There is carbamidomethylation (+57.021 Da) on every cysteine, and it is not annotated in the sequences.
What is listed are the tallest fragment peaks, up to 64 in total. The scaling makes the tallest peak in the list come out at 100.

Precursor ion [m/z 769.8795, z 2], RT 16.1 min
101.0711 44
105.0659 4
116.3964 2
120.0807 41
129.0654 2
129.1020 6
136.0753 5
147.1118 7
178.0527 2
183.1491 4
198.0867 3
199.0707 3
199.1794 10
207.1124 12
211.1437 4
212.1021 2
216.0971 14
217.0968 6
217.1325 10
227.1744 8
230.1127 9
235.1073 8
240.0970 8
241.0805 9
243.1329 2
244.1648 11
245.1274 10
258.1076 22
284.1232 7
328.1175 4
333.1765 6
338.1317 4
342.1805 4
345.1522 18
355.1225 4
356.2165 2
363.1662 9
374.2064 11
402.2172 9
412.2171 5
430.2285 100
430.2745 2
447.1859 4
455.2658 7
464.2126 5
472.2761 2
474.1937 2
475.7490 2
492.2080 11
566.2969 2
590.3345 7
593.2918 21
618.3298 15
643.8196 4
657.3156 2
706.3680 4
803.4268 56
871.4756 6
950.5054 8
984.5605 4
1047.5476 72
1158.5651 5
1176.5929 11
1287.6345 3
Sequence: FSQEPFPLYPGEK
How sure: almost certain
Modified residues: none; Molecular formula: C74H103N15O21; Calculated monoisotopic mass: 1537.7453 Da; Matched intensity: 84%; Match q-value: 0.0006; Precursor neutral mass: 1537.744 Da
Labelled peaks:
immonium Q 101.0711
immonium F 120.0807
y1-H2O 129.1020
immonium Y 136.0753
y1 147.1118
PL-CO internal 183.1491
SQ-H2O internal 198.0867
a2 207.1124
PL internal 211.1437
SQ internal 216.0971
b2-H2O 217.0968
PF-CO internal 217.1325
QE-CO internal 230.1127
b2 235.1073
QE-H2O internal 240.0970
PF internal 245.1274
QE internal 258.1076
PGE internal 284.1232
y3 333.1765
PFP internal 342.1805
b3-H2O 345.1522
b3 363.1662
PLY internal 374.2064
y7(2+) 402.2172
y4-H2O 412.2171
y4 430.2285
YPGE internal 447.1859
PFPL internal 455.2658
a4 464.2126
b4-H2O 474.1937
y8(2+) 475.7490
b4 492.2080
y5 593.2918
PFPLY internal 618.3298
y11-H2O(2+) 643.8196
y7 803.4268
y9 1047.5476
y10 1176.5929

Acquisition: The study's record names Dictyostelium discoideum and Salmonella enterica subsp. enterica serovar Typhimurium str. 14028S. Sample details: fraction: gel slice 1. The protease here was trypsin. Acquired on Q Exactive with HCD.